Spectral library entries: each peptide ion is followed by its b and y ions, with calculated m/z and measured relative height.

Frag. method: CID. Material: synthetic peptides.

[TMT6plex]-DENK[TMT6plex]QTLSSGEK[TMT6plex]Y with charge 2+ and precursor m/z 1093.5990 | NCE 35
(345.1971 2.00) b1
(474.2397 2.00) b2
(539.3391 10.00) y2
(588.2827 2.00) b3
(668.3817 1.00) y3
(725.4031 5.00) y4
(731.4011 2.00) b9 2+
(799.9614 4.00) y10 2+
(812.4351 8.00) y5
(824.4332 2.00) b11 2+
(856.9828 14.00) y11 2+
(899.4672 37.01) y6
(921.5041 50.00) y12 2+
(945.5406 24.00) b4
(1003.0621 100.00) b12 2+
(1012.5513 36.01) y7
(1073.5991 7.00) b5
(1113.5989 8.00) y8
(1174.6469 5.00) b6
(1241.6575 5.00) y9
(1287.7308 11.00) b7
(1374.7629 4.00) b8
(1461.7949 3.00) b9
(1518.8164 2.00) b10
(1598.9154 1.00) y10
(1647.8590 8.00) b11
(1712.9584 3.00) y11
(1842.0009 3.00) y12

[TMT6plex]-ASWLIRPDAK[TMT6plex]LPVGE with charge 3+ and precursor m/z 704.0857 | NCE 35
(301.2073 4.00) b1
(388.2393 3.00) b2
(401.2031 7.00) y4
(471.7947 1.00) y7 2+
(478.7976 18.01) b6 2+
(514.2871 4.00) y5
(527.3240 1.00) b7 2+
(574.3187 10.00) b3
(577.8346 3.00) y9 2+
(584.8375 100.00) b8 2+
(620.3560 4.00) b9 2+
(655.8851 4.00) y10 2+
(687.4027 20.00) b4
(712.4271 4.00) y11 2+
(768.9692 6.00) y12 2+
(798.9849 9.00) b10 2+
(800.4868 11.00) b5
(855.5270 10.00) b11 2+
(862.0089 5.00) y13 2+
(871.5450 4.00) y6
(904.0533 4.00) b12 2+
(905.5248 24.00) y14 2+
(942.5822 54.00) y7
(953.5876 1.00) b13 2+
(956.5879 3.00) b6
(982.0983 2.00) b14 2+
(1057.6091 1.00) y8
(1154.6619 13.00) y9
(1168.6676 5.00) b8

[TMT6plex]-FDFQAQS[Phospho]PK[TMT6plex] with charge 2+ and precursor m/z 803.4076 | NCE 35
(376.2757 9.00) y1
(377.2386 6.00) b1
(473.3285 100.00) y2
(492.2656 17.00) b2
(639.3340 5.00) b3
(640.3268 4.00) y3
(767.3926 9.00) b4
(768.3854 3.00) y4
(838.4297 7.00) b5
(839.4225 7.00) y5
(966.4882 8.00) b6
(967.4811 5.00) y6
(1114.5496 8.00) y7
(1133.4866 1.00) b7
(1230.5394 1.00) b8

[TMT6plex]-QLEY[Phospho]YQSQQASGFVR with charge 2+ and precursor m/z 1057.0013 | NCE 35
(358.2288 54.98) b1
(421.2558 6.00) y3
(446.7354 3.00) y8 2+
(471.3128 46.00) b2
(478.2773 23.00) y4
(490.2514 2.00) y9 2+
(554.2807 2.00) y10 2+
(565.3093 35.01) y5
(600.3555 91.99) b3
(635.8124 4.00) y11 2+
(636.3464 46.00) y6
(757.3272 5.00) y12 2+
(764.4050 50.00) y7
(843.3851 60.01) b4
(878.3906 11.00) y14 2+
(892.4636 50.98) y8
(979.4955 100.00) y9
(1006.4484 54.98) b5
(1107.5542 39.99) y10
(1134.5070 77.00) b6
(1221.5391 10.00) b7
(1270.6174 48.00) y11
(1349.5977 32.01) b8
(1477.6562 23.00) b9
(1513.6471 38.99) y12
(1548.6934 27.00) b10
(1635.7253 2.00) b11
(1642.6897 17.00) y13
(1692.7468 3.00) b12
(1755.7738 35.01) y14
(1839.8152 2.00) b13
(1938.8837 32.01) b14

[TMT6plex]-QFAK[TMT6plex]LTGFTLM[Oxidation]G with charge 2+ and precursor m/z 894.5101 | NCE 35
(336.1588 3.00) y3
(358.2288 9.00) b1
(437.2065 2.00) y4
(505.2972 5.00) b2
(574.3656 15.00) b6 2+
(576.3343 6.00) b3
(584.2748 1.00) y5
(602.8763 14.00) b7 2+
(641.2963 2.00) y6
(676.4105 45.00) b8 2+
(726.9344 100.00) b9 2+
(742.3440 3.00) y7
(783.4764 97.02) b10 2+
(855.4280 4.00) y8
(856.9941 75.98) b11 2+
(933.5922 12.00) b4
(1046.6763 18.01) b5
(1147.7240 15.00) b6
(1204.7454 6.00) b7
(1212.6859 5.00) y9
(1283.7230 4.00) y10
(1351.8138 14.00) b8
(1430.7915 6.00) y11
(1452.8615 7.00) b9
(1565.9456 4.00) b10

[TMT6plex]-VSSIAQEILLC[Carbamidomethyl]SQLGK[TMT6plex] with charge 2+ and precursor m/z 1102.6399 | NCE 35
(329.2386 7.02) b1
(376.2757 26.32) y1
(416.2707 10.53) b2
(433.2972 22.80) y2
(503.3027 26.32) b3
(546.3813 15.78) y3
(616.3867 40.36) b4
(630.8810 1.75) y9 2+
(674.4398 12.28) y4
(687.4238 35.08) b5
(759.4316 3.51) y11 2+
(761.4719 57.91) y5
(794.9501 3.51) y12 2+
(815.4824 40.36) b6
(851.4922 3.51) y13 2+
(895.0082 3.51) y14 2+
(921.5025 100.00) y6
(938.5242 12.28) y15 2+
(944.5250 89.45) b7
(1034.5865 77.20) y7
(1057.6091 87.70) b8
(1147.6707 73.68) y8
(1170.6931 84.23) b9
(1260.7548 52.64) y9
(1283.7772 64.89) b10
(1389.7974 38.60) y10
(1443.8079 29.83) b11
(1517.8558 28.08) y11
(1530.8398 7.02) b12
(1588.8929 47.36) y12
(1658.8984 7.02) b13
(1701.9771 5.26) y13
(1771.9825 15.78) b14
(1789.0090 7.02) y14
(1829.0040 17.54) b15
(1876.0411 14.04) y15

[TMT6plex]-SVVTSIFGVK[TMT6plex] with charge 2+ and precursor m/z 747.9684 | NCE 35
(317.2022 28.00) b1
(376.2757 54.00) y1
(416.2707 52.00) b2
(475.3441 16.00) y2
(515.3391 54.00) b3
(532.3656 68.99) y3
(616.3867 32.01) b4
(679.4340 100.00) y4
(703.4188 40.99) b5
(792.5181 27.00) y5
(816.5028 41.99) b6
(879.5501 47.00) y6
(963.5712 46.00) b7
(980.5978 85.99) y7
(1020.5927 31.01) b8
(1079.6663 58.01) y8
(1119.6611 37.99) b9
(1178.7346 18.01) y9

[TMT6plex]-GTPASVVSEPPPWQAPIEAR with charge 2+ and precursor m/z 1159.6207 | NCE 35
(388.2393 4.00) b2
(556.3292 4.00) b4
(585.3355 4.00) y5
(643.3613 8.00) b5
(656.3726 4.00) y6
(742.4297 12.00) b6
(784.4312 2.00) y7
(841.4981 15.00) b7
(928.5301 10.00) b8
(970.5105 1.00) y8
(1016.5286 2.00) y19 2+
(1057.5728 50.98) b9
(1067.5632 5.00) y9
(1164.6160 3.00) y10
(1261.6688 100.00) y11
(1390.7114 4.00) y12
(1477.7434 12.00) y13
(1576.8118 9.00) y14
(1662.8689 2.00) b14
(1675.8802 3.00) y15
(1733.9060 2.00) b15
(1762.9122 3.00) y16
(1931.0022 7.00) y18

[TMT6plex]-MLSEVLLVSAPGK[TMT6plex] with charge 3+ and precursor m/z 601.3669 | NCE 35
(265.6786 3.19) y3 2+
(344.7132 1.06) y5 2+
(376.2757 7.45) y1
(433.2972 8.51) y2
(507.3315 1.06) y8 2+
(530.3500 100.00) y3
(556.8657 5.32) y9 2+
(561.3268 1.06) b3
(688.4191 7.45) y5
(690.3694 1.06) b4
(721.4450 1.06) y12 2+
(787.4875 1.06) y6
(789.4378 2.13) b5
(902.5219 4.25) b6
(1015.6059 2.13) b7

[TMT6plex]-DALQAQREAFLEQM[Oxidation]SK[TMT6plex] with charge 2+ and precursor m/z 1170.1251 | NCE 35
(657.3769 5.88) b4
(738.4017 11.77) y4
(998.0302 100.00) y15 2+
(1141.6163 11.77) b8
(1359.7218 5.88) b10
(1472.8059 11.77) b11
(1601.8485 23.54) b12
(1729.9071 5.88) b13

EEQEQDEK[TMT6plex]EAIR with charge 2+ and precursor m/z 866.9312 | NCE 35
(288.2030 2.00) y2
(359.2401 17.00) y3
(387.1510 2.00) b3
(487.7953 62.01) y6 2+
(488.2827 26.00) y4
(516.1936 2.00) b4
(545.3087 3.00) y7 2+
(609.3380 21.00) y8 2+
(623.2935 2.00) b8 2+
(673.8593 10.00) y9 2+
(687.8148 5.00) b9 2+
(723.3333 2.00) b10 2+
(737.8886 58.98) y10 2+
(759.2792 8.00) b6
(779.8754 4.00) b11 2+
(802.4099 100.00) y11 2+
(845.5406 27.00) y5
(888.3218 1.00) b7
(974.5832 34.01) y6
(1089.6101 12.00) y7
(1217.6687 6.00) y8
(1245.5796 6.00) b8
(1346.7113 5.00) y9
(1374.6222 14.00) b9
(1445.6593 6.00) b10
(1558.7434 22.00) b11

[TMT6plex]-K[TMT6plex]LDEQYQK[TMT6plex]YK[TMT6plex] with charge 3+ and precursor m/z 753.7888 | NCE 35
(376.2757 20.00) y1
(408.2732 21.67) b3 2+
(448.8021 6.67) y3 2+
(472.7945 3.33) b4 2+
(512.8314 8.33) y4 2+
(536.8238 10.00) b5 2+
(539.3391 18.33) y2
(587.4281 11.66) b1
(594.3631 15.00) y5 2+
(618.3555 8.33) b6 2+
(658.3923 25.00) y6 2+
(682.3847 8.33) b7 2+
(700.5121 15.00) b2
(722.9136 100.00) y7 2+
(780.4271 8.33) y8 2+
(815.5391 48.34) b3
(836.9692 10.00) y9 2+
(861.0137 16.66) b8 2+
(896.5970 8.33) y3
(942.5453 16.66) b9 2+
(944.5817 8.33) b4
(1024.6555 5.00) y4
(1072.6403 5.00) b5
(1187.7189 3.33) y5
(1235.7036 1.67) b6
(1315.7775 1.67) y6
(1363.7622 1.67) b7
(1444.8201 5.00) y7
(1559.8469 1.67) y8

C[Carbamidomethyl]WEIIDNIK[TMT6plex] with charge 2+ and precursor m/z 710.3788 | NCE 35
(376.2757 100.00) y1
(472.8026 8.00) y6 2+
(476.1598 5.00) b3
(489.3598 17.00) y2
(537.3239 11.00) y7 2+
(589.2439 13.00) b4
(603.4027 2.00) y3
(630.3635 9.00) y8 2+
(718.4297 35.01) y4
(817.3549 4.00) b6
(831.5137 25.00) y5
(931.3978 4.00) b7
(1044.4819 37.99) b8